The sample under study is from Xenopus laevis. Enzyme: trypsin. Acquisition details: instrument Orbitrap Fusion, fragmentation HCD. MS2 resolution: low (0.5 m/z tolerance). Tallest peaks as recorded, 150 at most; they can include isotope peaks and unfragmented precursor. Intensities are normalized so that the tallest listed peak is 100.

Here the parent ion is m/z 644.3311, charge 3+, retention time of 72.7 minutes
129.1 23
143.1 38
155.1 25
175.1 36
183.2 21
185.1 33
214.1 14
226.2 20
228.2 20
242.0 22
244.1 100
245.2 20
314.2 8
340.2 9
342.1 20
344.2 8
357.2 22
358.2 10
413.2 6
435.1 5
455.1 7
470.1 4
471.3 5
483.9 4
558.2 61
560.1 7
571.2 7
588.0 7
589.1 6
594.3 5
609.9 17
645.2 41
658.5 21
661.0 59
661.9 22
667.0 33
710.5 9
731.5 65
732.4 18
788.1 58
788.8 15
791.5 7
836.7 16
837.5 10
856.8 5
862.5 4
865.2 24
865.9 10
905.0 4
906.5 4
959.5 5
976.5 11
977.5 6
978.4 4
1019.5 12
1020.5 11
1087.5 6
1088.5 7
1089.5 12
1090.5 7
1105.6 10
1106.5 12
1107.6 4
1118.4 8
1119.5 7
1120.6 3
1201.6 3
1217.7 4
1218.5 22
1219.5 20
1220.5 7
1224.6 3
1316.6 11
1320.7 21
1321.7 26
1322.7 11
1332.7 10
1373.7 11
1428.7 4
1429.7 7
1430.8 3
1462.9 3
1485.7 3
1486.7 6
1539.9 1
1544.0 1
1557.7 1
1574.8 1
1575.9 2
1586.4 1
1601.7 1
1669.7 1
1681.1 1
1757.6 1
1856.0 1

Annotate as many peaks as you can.
- 129.1: y1-H2O
- 175.1: a2
- 185.1: b2-H2O
- 226.2: y2-H2O
- 242.0: b3-H2O
- 244.1: y2
- 357.2: y3 or b4
- 455.1: y4-NH3
- 470.1: b5
- 558.2: y14 3+
- 560.1: y9 2+
- 667.0: y11 2+
- 731.5: y12 2+
- 788.1: y13 2+ or b14 2+
- 791.5: y6
- 836.7: y14 2+
- 865.2: y15 2+
- 906.5: y7
- 1019.5: y8
- 1217.7: y10
- 1332.7: y11

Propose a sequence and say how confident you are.
DSGPLEDVVIDRYDIPK - 99%

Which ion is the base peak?
That peak, m/z 244.1, is y2: the last 2 residues (PK), charge 1+.

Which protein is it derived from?
peptidylprolyl isomerase (fkbp10.L, Q9I8P8), residues 20 to 36; number of other genes with the same peptide: 1.